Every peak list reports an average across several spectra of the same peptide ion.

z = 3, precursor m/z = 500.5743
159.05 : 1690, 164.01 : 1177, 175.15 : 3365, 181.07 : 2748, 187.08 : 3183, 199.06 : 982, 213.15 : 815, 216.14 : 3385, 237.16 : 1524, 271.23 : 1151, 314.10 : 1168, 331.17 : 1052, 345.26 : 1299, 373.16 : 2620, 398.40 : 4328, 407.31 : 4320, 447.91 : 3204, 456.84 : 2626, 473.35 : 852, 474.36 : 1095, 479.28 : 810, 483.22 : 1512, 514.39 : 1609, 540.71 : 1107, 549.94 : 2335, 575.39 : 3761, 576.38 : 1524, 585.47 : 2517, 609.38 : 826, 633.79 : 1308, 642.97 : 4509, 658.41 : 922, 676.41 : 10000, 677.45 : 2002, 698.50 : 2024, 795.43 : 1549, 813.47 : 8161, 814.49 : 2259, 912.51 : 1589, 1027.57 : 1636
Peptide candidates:
1. SQDAADVHTTEVAR (confident, 99%)
Calculated mass: 1498.7012 Da | Intensity explained: 76% | Residues whose order the peaks leave open: S1-Q2, V12-A13
Fragment assignments: 175.15 y1, 199.06 b2-NH3, 216.14 b2, 314.10 b3-NH3, 331.17 b3, 345.26 y3, 398.40 y7-H2O²⁺, 407.31 y7²⁺, 447.91 y8-H2O²⁺, 456.84 y8²⁺, 473.35 b5, 474.36 y4, 514.39 y9²⁺, 549.94 y10²⁺, 575.39 y5, 576.38 y5 isotope, 585.47 y11²⁺, 642.97 y12²⁺, 658.41 y6-H2O, 676.41 y6, 677.45 y6 isotope, 795.43 y7-H2O, 813.47 y7, 814.49 y7 isotope, 912.51 y8, 1027.57 y9

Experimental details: The sample material stems from Zea mays. Fragmented using HCD. Fragment tolerance: 0.5 m/z.